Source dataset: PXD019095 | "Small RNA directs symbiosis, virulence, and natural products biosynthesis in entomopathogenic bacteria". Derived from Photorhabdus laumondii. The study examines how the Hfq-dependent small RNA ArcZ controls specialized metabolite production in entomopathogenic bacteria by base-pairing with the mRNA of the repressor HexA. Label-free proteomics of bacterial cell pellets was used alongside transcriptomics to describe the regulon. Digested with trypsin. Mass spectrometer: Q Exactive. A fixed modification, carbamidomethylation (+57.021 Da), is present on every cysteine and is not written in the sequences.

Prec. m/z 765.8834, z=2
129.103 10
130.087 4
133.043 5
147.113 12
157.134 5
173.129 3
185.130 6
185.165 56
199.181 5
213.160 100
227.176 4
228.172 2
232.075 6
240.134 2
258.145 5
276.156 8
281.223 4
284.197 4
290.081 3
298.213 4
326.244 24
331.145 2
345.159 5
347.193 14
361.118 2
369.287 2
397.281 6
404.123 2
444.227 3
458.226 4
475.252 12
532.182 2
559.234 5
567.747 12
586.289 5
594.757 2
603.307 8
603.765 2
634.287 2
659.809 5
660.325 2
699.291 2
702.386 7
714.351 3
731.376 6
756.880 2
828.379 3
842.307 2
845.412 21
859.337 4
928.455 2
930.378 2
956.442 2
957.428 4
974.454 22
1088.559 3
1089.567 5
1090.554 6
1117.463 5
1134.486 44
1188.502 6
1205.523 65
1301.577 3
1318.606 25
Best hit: VLIACENQQQAEK
Match confidence: 99%
Modified residues: only the fixed ones | Molecular formula: C63H107N19O23S | Calculated mass: 1529.7508 Da | Precursor error: +0.9 ppm | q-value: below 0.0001 | Protein: DNA polymerase III subunit chi (GPY51_10285, A0A6L9JRC8) | Organism: Photorhabdus laumondii | Neutral mass: 1529.752 Da
Interpreted peaks:
mz,ion
213.16,b(2)
1205.52,y(10)
185.17,a(2)
1134.49,y(9)
1318.61,y(11)
326.24,b(3)
974.45,y(8)
845.41,y(7)
347.19,y(3)
147.11,y(1)
567.75,y(9) 2+
475.25,y(4)
129.10,y(1)-H2O
276.16,y(2)
603.31,y(5)
397.28,b(4)
731.38,y(6)
185.13,int IA
232.08,int AC
1188.50,y(10)-NH3
199.18,int LI-CO
133.04,immonium C(cam)
1117.46,y(9)-NH3
559.23,y(9)-NH3 2+
586.29,y(5)-NH3
157.13,int IA-CO
345.16,int IAC
659.81,y(11) 2+
258.15,y(2)-H2O
458.23,y(4)-NH3
130.09,y(1)-NH3
957.43,y(8)-NH3
227.18,int LI
298.21,int LIA
290.08,int CE
1301.58,y(11)-NH3
828.38,y(7)-NH3
956.44,y(8)-H2O
369.29,a(4)
404.12,int CEN
361.12,int ACE
594.76,y(10)-NH3 2+
756.88,precursor-H2O 2+
532.18,int CENQ
928.46,b(8)